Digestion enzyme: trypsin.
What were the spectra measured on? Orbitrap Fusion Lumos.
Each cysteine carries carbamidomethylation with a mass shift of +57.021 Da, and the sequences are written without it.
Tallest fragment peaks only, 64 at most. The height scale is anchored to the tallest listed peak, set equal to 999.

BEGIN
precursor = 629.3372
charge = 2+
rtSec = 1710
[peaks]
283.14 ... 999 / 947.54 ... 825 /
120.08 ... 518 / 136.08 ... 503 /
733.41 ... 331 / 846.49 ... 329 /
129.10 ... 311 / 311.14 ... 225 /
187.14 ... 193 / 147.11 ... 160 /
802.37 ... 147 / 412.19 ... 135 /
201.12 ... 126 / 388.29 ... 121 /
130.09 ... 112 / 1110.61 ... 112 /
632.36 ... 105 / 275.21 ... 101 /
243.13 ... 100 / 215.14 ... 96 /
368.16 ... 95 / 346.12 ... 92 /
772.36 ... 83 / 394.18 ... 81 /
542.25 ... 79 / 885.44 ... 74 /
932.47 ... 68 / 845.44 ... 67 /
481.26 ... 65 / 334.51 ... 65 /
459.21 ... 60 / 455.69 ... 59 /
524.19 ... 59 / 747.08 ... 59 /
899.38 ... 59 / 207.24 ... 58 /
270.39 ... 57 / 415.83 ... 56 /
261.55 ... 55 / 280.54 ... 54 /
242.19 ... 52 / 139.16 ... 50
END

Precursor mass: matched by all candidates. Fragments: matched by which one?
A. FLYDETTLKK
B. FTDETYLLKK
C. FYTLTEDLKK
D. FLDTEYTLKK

Option C.

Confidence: very strong, 99%
Assigned peaks: 120.08 -> imm(F) | 129.10 -> y1-18 | 130.09 -> y1-17 | 136.08 -> imm(Y) | 147.11 -> y1 | 187.14 -> int TL-28 | 215.14 -> int TL | 242.19 -> int LK | 275.21 -> y2 | 283.14 -> a2 | 311.14 -> b2 | 346.12 -> int TED | 388.29 -> y3 | 394.18 -> b3-18 | 412.19 -> b3 | 459.21 -> int LTED | 632.36 -> y5 | 733.41 -> y6 | 846.49 -> y7 | 947.54 -> y8 | 1110.61 -> y9